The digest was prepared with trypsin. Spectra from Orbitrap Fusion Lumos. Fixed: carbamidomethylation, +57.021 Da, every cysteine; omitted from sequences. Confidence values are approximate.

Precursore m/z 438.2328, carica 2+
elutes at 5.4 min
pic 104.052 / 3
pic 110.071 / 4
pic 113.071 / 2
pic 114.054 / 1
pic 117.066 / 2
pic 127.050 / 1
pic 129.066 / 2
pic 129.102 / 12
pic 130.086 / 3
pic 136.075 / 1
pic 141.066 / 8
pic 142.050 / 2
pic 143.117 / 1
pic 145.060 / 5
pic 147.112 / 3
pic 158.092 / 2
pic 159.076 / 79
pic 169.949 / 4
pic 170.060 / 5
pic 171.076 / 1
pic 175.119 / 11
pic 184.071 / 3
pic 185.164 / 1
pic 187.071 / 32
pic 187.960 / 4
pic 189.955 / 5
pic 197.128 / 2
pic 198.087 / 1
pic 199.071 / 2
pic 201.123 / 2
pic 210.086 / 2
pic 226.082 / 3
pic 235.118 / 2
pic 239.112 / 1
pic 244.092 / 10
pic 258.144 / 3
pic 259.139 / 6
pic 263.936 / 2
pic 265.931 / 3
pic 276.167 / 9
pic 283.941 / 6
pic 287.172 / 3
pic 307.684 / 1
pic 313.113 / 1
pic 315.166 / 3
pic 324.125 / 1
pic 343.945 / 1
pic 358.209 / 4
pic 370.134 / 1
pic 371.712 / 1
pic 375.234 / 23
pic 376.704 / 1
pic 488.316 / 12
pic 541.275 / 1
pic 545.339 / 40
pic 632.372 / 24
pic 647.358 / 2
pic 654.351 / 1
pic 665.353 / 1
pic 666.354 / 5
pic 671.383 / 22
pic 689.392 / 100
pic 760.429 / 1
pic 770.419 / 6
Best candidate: DAGSGLVTR
Est. probability: 0.99
Modified residues: none
Formula: C35H62N12O14
Precursor error: +0.2 ppm
Explained intensity: 79%
Order not shown by the fragments: none
Fragment matches:
pic 104.052 / 3 n/a
pic 110.071 / 4 n/a
pic 113.071 / 2 n/a
pic 114.054 / 1 n/a
pic 117.066 / 2 int(GS-CO)
pic 127.050 / 1 int(GS-H2O)
pic 129.066 / 2 int(AG)
pic 129.102 / 12 n/a
pic 130.086 / 3 n/a
pic 136.075 / 1 n/a
pic 141.066 / 8 n/a
pic 142.050 / 2 n/a
pic 143.117 / 1 n/a
pic 145.060 / 5 int(GS)
pic 147.112 / 3 n/a
pic 158.092 / 2 y1-NH3
pic 159.076 / 79 a2
pic 169.949 / 4 n/a
pic 170.060 / 5 n/a
pic 171.076 / 1 n/a
pic 175.119 / 11 y1
pic 184.071 / 3 n/a
pic 185.164 / 1 n/a
pic 187.071 / 32 b2
pic 187.960 / 4 n/a
pic 189.955 / 5 n/a
pic 197.128 / 2 n/a
pic 198.087 / 1 n/a
pic 199.071 / 2 n/a
pic 201.123 / 2 int(VT)
pic 210.086 / 2 n/a
pic 226.082 / 3 b3-H2O
pic 235.118 / 2 n/a
pic 239.112 / 1 n/a
pic 244.092 / 10 b3
pic 258.144 / 3 int(SGL)
pic 259.139 / 6 y2-NH3
pic 263.936 / 2 n/a
pic 265.931 / 3 n/a
pic 276.167 / 9 y2
pic 283.941 / 6 n/a
pic 287.172 / 3 n/a
pic 307.684 / 1 y6-H2O++
pic 313.113 / 1 b4-H2O
pic 315.166 / 3 int(GSGL)
pic 324.125 / 1 n/a
pic 343.945 / 1 n/a
pic 358.209 / 4 y3-NH3
pic 370.134 / 1 b5-H2O
pic 371.712 / 1 y8-H2O++
pic 375.234 / 23 y3
pic 376.704 / 1 n/a
pic 488.316 / 12 y4
pic 541.275 / 1 n/a
pic 545.339 / 40 y5
pic 632.372 / 24 y6
pic 647.358 / 2 n/a
pic 654.351 / 1 n/a
pic 665.353 / 1 n/a
pic 666.354 / 5 n/a
pic 671.383 / 22 y7-H2O
pic 689.392 / 100 y7
pic 760.429 / 1 y8
pic 770.419 / 6 n/a